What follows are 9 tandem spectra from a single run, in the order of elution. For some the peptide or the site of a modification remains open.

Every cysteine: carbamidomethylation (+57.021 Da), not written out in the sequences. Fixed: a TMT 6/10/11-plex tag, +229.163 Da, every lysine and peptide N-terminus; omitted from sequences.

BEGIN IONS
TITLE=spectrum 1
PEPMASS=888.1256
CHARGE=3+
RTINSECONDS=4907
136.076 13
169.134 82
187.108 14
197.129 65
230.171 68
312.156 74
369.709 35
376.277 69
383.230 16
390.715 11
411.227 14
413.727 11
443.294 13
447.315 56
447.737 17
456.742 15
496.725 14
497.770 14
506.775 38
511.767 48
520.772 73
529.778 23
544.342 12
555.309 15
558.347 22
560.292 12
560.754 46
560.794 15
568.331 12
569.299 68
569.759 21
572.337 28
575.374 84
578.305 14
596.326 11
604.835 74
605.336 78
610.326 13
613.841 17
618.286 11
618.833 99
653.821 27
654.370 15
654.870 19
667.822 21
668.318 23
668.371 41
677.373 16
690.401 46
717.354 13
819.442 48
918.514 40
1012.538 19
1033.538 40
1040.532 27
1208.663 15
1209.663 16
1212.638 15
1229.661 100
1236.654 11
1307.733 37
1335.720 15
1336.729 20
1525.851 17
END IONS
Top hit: GREPS[Phospho]SSQPVVPVDVEDQAK
Probability correct: 80%
Other candidates: GREPSSS[Phospho]QPVVPVDVEDQAK - 10%; GREPSS[Phospho]SQPVVPVDVEDQAK - 5%
Species: Mus musculus
Observed mass: 2661.355 Da
Explained peaks for the leading candidate:
m/z 1229.661: y9
m/z 618.833: b10-H3PO4++
m/z 575.374: y3
m/z 169.134: int PV-CO
m/z 312.156: int PVD
m/z 520.772: b8-H3PO4++
m/z 376.277: y1
m/z 230.171: tag ion
m/z 569.299: b9-H3PO4++
m/z 197.129: int PV
m/z 447.315: y2
m/z 819.442: y5
m/z 690.401: y4
m/z 560.754: b8-H2O++
m/z 668.371: b11-H3PO4++
m/z 918.514: y6
m/z 1033.538: y7
m/z 369.709: b5-H3PO4++
m/z 572.337: b3
m/z 1040.532: b8-H3PO4
m/z 668.318: b10++ iso1
m/z 558.347: y3-NH3
m/z 569.759: b8++
m/z 667.822: b10++
m/z 1336.729: b11-H3PO4 iso1
m/z 456.742: b7-H3PO4++
m/z 1212.638: y9-NH3
m/z 555.309: b3-NH3
m/z 1335.720: b11-H3PO4
m/z 496.725: b7-H2O++
m/z 411.227: int VPVD
m/z 443.294: b2
m/z 717.354: b11++
m/z 544.342: a3
m/z 618.286: b9++
m/z 1236.654: b10-H3PO4

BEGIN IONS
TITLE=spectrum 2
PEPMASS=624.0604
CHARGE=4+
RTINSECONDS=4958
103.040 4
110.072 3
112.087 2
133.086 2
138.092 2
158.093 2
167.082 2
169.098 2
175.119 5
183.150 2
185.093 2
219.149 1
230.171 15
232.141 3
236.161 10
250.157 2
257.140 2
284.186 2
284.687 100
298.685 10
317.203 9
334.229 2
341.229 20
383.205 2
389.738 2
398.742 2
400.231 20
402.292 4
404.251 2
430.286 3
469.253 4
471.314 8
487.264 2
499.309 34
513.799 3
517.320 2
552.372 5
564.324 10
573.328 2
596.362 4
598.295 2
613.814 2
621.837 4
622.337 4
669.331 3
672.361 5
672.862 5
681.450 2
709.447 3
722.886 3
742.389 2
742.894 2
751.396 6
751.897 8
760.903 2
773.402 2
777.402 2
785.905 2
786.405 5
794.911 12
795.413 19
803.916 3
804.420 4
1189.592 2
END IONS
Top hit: SLS[Phospho]PLSGTTDTKAES[Phospho]PAGR
Probability correct: 98%
Molecular formula: C93[13C]8H173N25[15N]2O41P2
Monoisotopic mass: 2492.1967 Da
Species: Mus musculus
Observed mass: 2492.212 Da
Order not fixed by the main ion series: S3-S15, P16-A17
Explained peaks:
m/z 499.309: b3-H3PO4
m/z 400.231: y4
m/z 795.413: y14-H3PO4++ iso1
m/z 230.171: tag ion
m/z 794.911: y14-H3PO4++
m/z 564.324: y9-H3PO4++
m/z 317.203: b1
m/z 751.897: y13-H3PO4++ iso1
m/z 751.396: y13-H3PO4++
m/z 672.862: y11-H3PO4++ iso1
m/z 175.119: y1
m/z 672.361: y11-H3PO4++
m/z 469.253: y5-H3PO4
m/z 622.337: y10-H3PO4++ iso1
m/z 621.837: y10-H3PO4++
m/z 596.362: b4-H3PO4
m/z 402.292: a2
m/z 722.886: y12-H3PO4++
m/z 709.447: b5-H3PO4
m/z 232.141: y2
m/z 430.286: b2
m/z 669.331: y7-H3PO4
m/z 513.799: y8-H3PO4++
m/z 598.295: y6-H3PO4
m/z 158.093: y1-NH3
m/z 112.087: Imm-R-NH3
m/z 383.205: y4-NH3

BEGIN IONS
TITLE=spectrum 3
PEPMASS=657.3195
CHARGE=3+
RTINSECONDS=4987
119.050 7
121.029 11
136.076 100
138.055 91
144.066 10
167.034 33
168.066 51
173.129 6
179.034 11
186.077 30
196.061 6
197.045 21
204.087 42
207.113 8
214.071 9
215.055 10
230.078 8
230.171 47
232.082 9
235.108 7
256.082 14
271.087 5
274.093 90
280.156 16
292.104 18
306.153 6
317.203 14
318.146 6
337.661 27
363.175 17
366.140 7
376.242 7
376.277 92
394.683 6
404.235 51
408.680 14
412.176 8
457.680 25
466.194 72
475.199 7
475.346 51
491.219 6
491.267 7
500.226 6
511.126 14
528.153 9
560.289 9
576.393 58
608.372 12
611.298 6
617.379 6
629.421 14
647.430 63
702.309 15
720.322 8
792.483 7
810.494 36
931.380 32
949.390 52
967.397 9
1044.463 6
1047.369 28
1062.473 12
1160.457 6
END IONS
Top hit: SSSS[Phospho]CNDLYATVK
Probability correct: 95%
Molecular formula: C74[13C]8H135N18[15N]2O31PS
Monoisotopic mass: 1968.9270 Da
Species: Mus musculus
Observed mass: 1968.937 Da
Order not fixed by the main ion series: S4-D7
Explained peaks:
m/z 136.076: Imm-Y
m/z 376.277: y1
m/z 647.430: y4
m/z 576.393: y3
m/z 949.390: b7-H3PO4
m/z 404.235: b2
m/z 475.346: y2
m/z 230.171: tag ion
m/z 810.494: y5
m/z 1047.369: b7
m/z 317.203: b1
m/z 629.421: y4-H2O
m/z 1062.473: b8-H3PO4
m/z 560.289: b4-H3PO4
m/z 230.078: int ND
m/z 207.113: int YA-CO
m/z 720.322: b5-H3PO4
m/z 792.483: y5-H2O
m/z 491.267: b3
m/z 235.108: int YA
m/z 376.242: a2
m/z 1160.457: b8

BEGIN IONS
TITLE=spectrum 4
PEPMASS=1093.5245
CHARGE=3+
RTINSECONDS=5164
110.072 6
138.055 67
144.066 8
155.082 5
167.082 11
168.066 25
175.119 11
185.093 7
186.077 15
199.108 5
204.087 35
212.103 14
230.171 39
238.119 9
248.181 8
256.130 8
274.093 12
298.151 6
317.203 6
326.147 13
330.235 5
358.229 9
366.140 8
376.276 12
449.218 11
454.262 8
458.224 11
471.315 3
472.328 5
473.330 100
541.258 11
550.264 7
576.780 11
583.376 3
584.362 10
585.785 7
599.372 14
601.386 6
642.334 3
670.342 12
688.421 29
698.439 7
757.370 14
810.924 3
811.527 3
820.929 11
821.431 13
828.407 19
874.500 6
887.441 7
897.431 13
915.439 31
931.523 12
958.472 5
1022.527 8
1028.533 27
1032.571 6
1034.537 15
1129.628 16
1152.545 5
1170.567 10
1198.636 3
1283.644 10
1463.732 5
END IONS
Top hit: SHSESASPSALSSSPNNLS[Phospho]PTGWSQPK
Probability correct: 60%
Other candidates: SHSESASPSALSSS[Phospho]PNNLSPTGWSQPK - 15%; SHSESASPSALSS[Phospho]SPNNLSPTGWSQPK - 5%; anything else - 20%
Species: Mus musculus
Observed mass: 3277.552 Da
Explained peaks for the leading candidate:
m/z 473.330: y2
m/z 230.171: tag ion
m/z 915.439: b7
m/z 688.421: y4
m/z 828.407: b6
m/z 1129.628: y8
m/z 757.370: b5
m/z 212.103: int PN
m/z 326.147: int PNN
m/z 897.431: b7-H2O
m/z 376.276: y1
m/z 931.523: y6
m/z 670.342: b4
m/z 167.082: int SP-H2O
m/z 576.780: b10-H2O++
m/z 541.258: b9-H2O++
m/z 458.224: b7++
m/z 449.218: b7-H2O++
m/z 1283.644: b11
m/z 584.362: y3-NH3
m/z 1170.567: b10
m/z 238.119: int ASP-H2O
m/z 256.130: int ASP
m/z 454.262: b2
m/z 887.441: a7
m/z 585.785: b10++
m/z 185.093: int SP
m/z 550.264: b9++
m/z 110.072: Imm-H
m/z 874.500: y5
m/z 601.386: y3
m/z 317.203: b1
m/z 1032.571: y7
m/z 199.108: int PT
m/z 1152.545: b10-H2O
m/z 1198.636: y9-H3PO4
m/z 583.376: y3-H2O

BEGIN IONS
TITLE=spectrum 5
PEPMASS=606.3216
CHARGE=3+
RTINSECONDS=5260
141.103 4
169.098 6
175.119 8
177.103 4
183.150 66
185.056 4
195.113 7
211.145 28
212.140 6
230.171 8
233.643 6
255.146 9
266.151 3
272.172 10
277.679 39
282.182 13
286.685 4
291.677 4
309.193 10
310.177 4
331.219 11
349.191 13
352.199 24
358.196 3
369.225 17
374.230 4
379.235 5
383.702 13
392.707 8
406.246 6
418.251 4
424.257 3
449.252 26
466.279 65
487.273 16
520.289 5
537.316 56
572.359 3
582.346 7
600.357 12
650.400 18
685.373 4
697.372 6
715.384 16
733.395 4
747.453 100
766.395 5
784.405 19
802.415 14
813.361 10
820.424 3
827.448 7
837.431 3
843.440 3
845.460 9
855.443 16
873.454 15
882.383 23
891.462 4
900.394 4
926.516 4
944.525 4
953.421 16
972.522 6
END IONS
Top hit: TSS[Phospho]LDSAVPIAPPPR
Probability correct: 95%
Molecular formula: C74[13C]4H131N19[15N]O27P
Monoisotopic mass: 1815.9335 Da
Species: Mus musculus
Observed mass: 1815.943 Da
Order not fixed by the main ion series: S3-D5, A7-V8
Explained peaks:
m/z 747.453: y7
m/z 183.150: int PI-CO
m/z 466.279: y4
m/z 537.316: y5
m/z 211.145: int PI
m/z 449.252: y4-NH3
m/z 352.199: y3-NH3
m/z 882.383: b6-H2O
m/z 650.400: y6
m/z 369.225: y3
m/z 715.384: b5-H3PO4
m/z 487.273: b3-H3PO4
m/z 953.421: b7-H2O
m/z 873.454: b7-H3PO4
m/z 802.415: b6-H3PO4
m/z 282.182: int PIA
m/z 600.357: b4-H3PO4
m/z 331.219: b1
m/z 813.361: b5
m/z 272.172: y2
m/z 255.146: y2-NH3
m/z 230.171: tag ion
m/z 175.119: y1
m/z 195.113: int PP
m/z 233.643: y4++
m/z 169.098: int AP
m/z 972.522: b8-H3PO4
m/z 520.289: y5-NH3
m/z 379.235: int PIAP
m/z 418.251: b2
m/z 900.394: b6
m/z 374.230: y7++
m/z 141.103: int AP-CO
m/z 266.151: int APP

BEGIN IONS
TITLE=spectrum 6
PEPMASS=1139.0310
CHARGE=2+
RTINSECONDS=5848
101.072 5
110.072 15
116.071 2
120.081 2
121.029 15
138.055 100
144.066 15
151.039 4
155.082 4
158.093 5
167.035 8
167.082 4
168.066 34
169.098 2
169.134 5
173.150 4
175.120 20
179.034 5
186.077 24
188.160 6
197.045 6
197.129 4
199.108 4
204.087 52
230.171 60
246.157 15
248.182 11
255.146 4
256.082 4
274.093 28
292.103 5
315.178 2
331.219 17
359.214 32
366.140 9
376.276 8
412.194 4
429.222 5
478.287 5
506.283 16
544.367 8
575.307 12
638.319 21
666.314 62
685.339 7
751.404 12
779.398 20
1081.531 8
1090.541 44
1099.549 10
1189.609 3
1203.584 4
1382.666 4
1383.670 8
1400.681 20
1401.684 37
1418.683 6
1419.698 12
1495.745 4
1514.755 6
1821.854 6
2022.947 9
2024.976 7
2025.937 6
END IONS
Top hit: EFCIPTSSTIEQQNS[Phospho]AR
Probability correct: 95%
Molecular formula: C89[13C]4H151N25[15N]O36PS
Monoisotopic mass: 2276.0347 Da
Observed mass: 2276.047 Da
Order not fixed by the main ion series: P5-S15
Explained peaks:
m/z 666.314: b3
m/z 230.171: tag ion
m/z 359.214: b1
m/z 638.319: a3
m/z 175.120: y1
m/z 779.398: b4
m/z 1400.681: y13-H3PO4
m/z 331.219: a1
m/z 506.283: b2
m/z 246.157: y2
m/z 751.404: a4
m/z 685.339: y6-H3PO4
m/z 478.287: a2
m/z 158.093: y1-NH3
m/z 429.222: y4-H3PO4
m/z 101.072: Imm-Q
m/z 315.178: y3-H3PO4
m/z 120.081: Imm-F

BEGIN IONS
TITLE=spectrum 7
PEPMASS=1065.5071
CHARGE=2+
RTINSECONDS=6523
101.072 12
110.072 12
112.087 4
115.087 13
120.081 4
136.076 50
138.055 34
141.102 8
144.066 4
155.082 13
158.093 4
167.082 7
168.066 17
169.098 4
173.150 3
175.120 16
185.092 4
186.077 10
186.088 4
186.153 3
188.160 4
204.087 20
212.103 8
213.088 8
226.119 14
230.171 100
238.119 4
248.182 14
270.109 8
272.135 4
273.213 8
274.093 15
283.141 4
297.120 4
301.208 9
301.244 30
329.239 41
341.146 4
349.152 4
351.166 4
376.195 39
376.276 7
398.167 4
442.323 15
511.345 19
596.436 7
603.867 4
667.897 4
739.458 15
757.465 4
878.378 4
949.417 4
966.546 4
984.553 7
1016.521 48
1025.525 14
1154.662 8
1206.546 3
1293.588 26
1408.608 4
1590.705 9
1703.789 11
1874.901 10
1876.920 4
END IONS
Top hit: VLS[Phospho]LDSGTVACLNDSNR
Probability correct: 99%
Molecular formula: C81[13C]4H146N24[15N]O34PS
Monoisotopic mass: 2129.0027 Da
Species: Mus musculus
Observed mass: 2129.000 Da
Order not fixed by the main ion series: S3-L4, G7-V9, C11-D14, S15-N16
Explained peaks:
m/z 230.171: tag ion
m/z 1016.521: precursor-H3PO4++
m/z 329.239: b1
m/z 376.195: y3
m/z 301.244: a1
m/z 1293.588: y12
m/z 511.345: b3-H3PO4
m/z 175.120: y1
m/z 739.458: b5-H3PO4
m/z 442.323: b2
m/z 1154.662: b10-H3PO4
m/z 984.553: b8-H3PO4
m/z 878.378: y7
m/z 158.093: y1-NH3
m/z 949.417: y8
m/z 112.087: Imm-R-NH3
m/z 272.135: y2-NH3
m/z 1408.608: y13
m/z 1206.546: y11

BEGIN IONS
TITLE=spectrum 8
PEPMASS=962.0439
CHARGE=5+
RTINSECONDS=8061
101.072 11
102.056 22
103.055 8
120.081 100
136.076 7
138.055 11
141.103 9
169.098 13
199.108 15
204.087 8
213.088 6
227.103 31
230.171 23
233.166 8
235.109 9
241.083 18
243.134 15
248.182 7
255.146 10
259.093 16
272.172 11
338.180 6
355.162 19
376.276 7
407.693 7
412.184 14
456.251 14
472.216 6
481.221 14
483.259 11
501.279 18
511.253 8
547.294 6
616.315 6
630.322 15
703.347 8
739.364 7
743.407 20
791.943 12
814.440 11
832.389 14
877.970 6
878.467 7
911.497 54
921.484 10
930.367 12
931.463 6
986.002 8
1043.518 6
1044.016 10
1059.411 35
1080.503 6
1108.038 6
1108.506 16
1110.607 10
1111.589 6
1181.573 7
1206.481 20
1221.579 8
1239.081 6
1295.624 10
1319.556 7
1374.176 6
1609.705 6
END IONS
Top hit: TSES[Phospho]SEEFLEEEPEQGVIDFEDESGDKDAQPALETQPR
Probability correct: 70%
Other candidates: TSESS[Phospho]EEFLEEEPEQGVIDFEDESGDKDAQPALETQPR - 20%
Species: Mus musculus
Observed mass: 4805.183 Da
Explained peaks for the leading candidate:
m/z 120.081: Imm-F
m/z 911.497: y8
m/z 1059.411: b7
m/z 227.103: int EP
m/z 230.171: tag ion
m/z 102.056: Imm-E
m/z 1206.481: b8
m/z 743.407: y6
m/z 355.162: int PEQ
m/z 241.083: int EE-H2O
m/z 501.279: y4
m/z 259.093: int EE
m/z 1108.506: b8-H3PO4
m/z 630.322: y5
m/z 243.134: int LE
m/z 199.108: int EP-CO
m/z 456.251: y8++
m/z 412.184: int PEQG
m/z 832.389: b6-H3PO4
m/z 169.098: int PA
m/z 930.367: b6
m/z 791.943: y12++
m/z 272.172: y2
m/z 101.072: Imm-Q
m/z 814.440: y7
m/z 921.484: y15++
m/z 1044.016: y17++ iso1
m/z 1295.624: y21++
m/z 255.146: y2-NH3
m/z 141.103: int PA-CO
m/z 986.002: y16++
m/z 511.253: int PEQGV
m/z 703.347: b5-H3PO4
m/z 1221.579: b9-H3PO4
m/z 878.467: y14++ iso1
m/z 1181.573: y19++
m/z 1319.556: b9
m/z 1043.518: y17++
m/z 616.315: b4-H3PO4
m/z 547.294: b3
m/z 1239.081: y20++
m/z 877.970: y14++
m/z 1108.038: y18++

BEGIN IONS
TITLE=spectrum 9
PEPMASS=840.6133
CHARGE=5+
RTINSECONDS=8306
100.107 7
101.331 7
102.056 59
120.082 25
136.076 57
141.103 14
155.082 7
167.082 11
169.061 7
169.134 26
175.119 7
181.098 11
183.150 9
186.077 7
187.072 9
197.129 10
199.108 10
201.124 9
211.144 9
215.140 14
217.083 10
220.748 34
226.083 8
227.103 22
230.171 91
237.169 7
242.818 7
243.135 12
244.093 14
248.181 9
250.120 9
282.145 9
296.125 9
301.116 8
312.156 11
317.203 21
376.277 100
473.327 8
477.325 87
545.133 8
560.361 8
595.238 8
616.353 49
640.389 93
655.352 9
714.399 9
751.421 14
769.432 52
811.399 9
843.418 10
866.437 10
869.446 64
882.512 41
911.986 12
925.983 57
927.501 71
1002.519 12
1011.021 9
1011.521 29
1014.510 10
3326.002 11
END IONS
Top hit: SPTTPVDPERQWNLTS[Phospho]PSEETLNEGEILEYTK
Probability correct: 75%
Other candidates: SPTTPVDPERQWNLT[Phospho]SPSEETLNEGEILEYTK - 10%; anything else - 15%
Observed mass: 4198.030 Da
Explained peaks for the leading candidate:
m/z 376.277: y1
m/z 640.389: y3
m/z 230.171: tag ion
m/z 477.325: y2
m/z 927.501: b7
m/z 869.446: b13++
m/z 102.056: Imm-E
m/z 925.983: b14++
m/z 136.076: Imm-Y
m/z 769.432: y4
m/z 616.353: b4
m/z 882.512: y5
m/z 169.134: int PV-CO
m/z 227.103: int PE
m/z 317.203: b1
m/z 215.140: int LT
m/z 751.421: y4-H2O
m/z 244.093: int NE
m/z 243.135: int EI
m/z 181.098: int PT-H2O
m/z 312.156: int PVD
m/z 197.129: int PV
m/z 217.083: int SE
m/z 199.108: int PT
m/z 1011.021: b16-H3PO4++
m/z 187.072: int EG
m/z 655.352: b10++
m/z 301.116: int NEG
m/z 226.083: int NE-H2O
m/z 169.061: int EG-H2O

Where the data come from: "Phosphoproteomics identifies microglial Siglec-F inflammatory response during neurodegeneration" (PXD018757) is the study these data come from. Sample organism: Mus musculus. Recorded for this sample: method: TMT labelled, phosphopeptide enrichment, LC-MS/MS. Proteolytic enzyme: trypsin. Fragmented by HCD.